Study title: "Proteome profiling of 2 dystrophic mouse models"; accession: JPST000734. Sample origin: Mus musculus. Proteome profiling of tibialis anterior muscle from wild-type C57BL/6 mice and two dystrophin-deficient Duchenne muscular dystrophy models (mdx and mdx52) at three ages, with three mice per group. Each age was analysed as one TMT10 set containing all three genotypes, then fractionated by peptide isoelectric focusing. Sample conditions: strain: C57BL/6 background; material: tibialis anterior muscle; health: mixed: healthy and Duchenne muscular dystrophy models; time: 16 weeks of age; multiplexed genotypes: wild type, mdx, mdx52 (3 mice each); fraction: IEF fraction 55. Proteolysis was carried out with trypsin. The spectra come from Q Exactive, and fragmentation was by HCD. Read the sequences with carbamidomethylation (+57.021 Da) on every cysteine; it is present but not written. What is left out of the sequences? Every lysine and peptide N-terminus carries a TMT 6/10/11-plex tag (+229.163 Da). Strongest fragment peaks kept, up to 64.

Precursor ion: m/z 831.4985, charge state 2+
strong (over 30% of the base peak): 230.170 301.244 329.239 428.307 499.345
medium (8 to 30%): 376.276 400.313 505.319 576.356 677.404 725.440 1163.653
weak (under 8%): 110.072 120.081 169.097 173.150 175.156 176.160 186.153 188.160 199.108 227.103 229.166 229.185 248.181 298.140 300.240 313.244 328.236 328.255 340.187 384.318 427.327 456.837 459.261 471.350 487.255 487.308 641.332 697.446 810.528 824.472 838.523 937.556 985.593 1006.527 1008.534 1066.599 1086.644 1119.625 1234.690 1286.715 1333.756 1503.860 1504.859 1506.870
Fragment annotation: 120.081 (Imm-F) | 169.097 (int. AP) | 199.108 (int. PE-CO) | 227.103 (int. PE) | 230.170 (intact tag) | 298.140 (int. APE) | 301.244 (a1) | 329.239 (b1) | 340.187 (int. PEL) | 376.276 (y1) | 400.313 (a2) | 428.307 (b2) | 471.350 (a3) | 487.255 (int. PELF) | 487.308 (y2-H2O) | 499.345 (b3) | 505.319 (y2) | 576.356 (y3) | 677.404 (y4) | 697.446 (a5) | 725.440 (b5) | 810.528 (a6) | 824.472 (y5) | 838.523 (b6) | 937.556 (y6) | 985.593 (b7) | 1066.599 (y7) | 1086.644 (b8) | 1163.653 (y8) | 1234.690 (y9) | 1286.715 (b10) | 1333.756 (y10)
Suggested sequence: VVAPELFTAEK
ID confidence: very high
Alternative assignments: none
PTMs: only the fixed ones
Formula: C72[13C]8H130N14[15N]2O21
Precursor error: +1.1 ppm
Explained intensity: 89%
Backbone bonds with an ion: 10 of 10
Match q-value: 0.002
Species: Mus musculus
Precursor neutral mass: 1660.982 Da
Cleavage: one end was not made by the enzyme
Residues the ladder does not order: none